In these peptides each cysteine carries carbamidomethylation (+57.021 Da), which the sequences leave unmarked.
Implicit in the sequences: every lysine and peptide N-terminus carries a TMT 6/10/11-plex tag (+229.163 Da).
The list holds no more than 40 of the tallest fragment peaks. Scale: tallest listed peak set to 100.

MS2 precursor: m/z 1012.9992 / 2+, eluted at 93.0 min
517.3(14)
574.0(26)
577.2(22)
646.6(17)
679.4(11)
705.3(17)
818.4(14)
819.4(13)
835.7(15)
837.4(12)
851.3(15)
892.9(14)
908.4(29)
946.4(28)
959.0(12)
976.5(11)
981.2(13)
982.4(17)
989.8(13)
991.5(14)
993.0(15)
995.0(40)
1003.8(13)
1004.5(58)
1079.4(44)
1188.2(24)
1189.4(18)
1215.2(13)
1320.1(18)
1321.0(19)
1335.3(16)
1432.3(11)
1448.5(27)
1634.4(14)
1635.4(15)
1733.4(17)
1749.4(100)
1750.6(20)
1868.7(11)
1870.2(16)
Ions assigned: 577.2 is y5 | 837.4 is y7 +FI | 1079.4 is y9 +NQ | 574.0 is b3 +SQE | 705.3 is b4 +M | 818.4 is b5 +L | 946.4 is b6 +Q | 1335.3 is b9 +NQF | 1448.5 is b10 +I | 1749.4 is b13 +GED | 1003.8 is prec-H2O++ | 1750.6 is b13 M+1
Likeliest peptide: SQEMLQNQFIGEDTR
Est. probability: 90%
Competing matches: AQEM(+15.99)LQNQFIGEDTR 10%
Precursor mass error: +0.1 ppm
Intensity explained: 41%
Bonds covered: 8 of 14
From protein: Bone morphogenetic protein receptor type-2 (Bmpr2, O35607)
Precursor neutral mass: 2023.984 Da

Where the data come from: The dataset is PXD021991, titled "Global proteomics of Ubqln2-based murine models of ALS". Species listed for the study: Homo sapiens and Mus musculus. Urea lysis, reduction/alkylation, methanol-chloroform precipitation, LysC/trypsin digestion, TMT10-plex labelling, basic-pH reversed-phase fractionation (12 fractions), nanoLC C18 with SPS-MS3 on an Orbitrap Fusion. Recorded for this sample: material: hippocampus; tmt channels: Ubqln2 knockout and wild type littermates mixed; method: TMT10-plex SPS-MS3, Orbitrap Fusion; fraction: 12. The protease used was trypsin. Ion dissociation was performed by CID. Expect fragment mass errors of up to 0.5 m/z.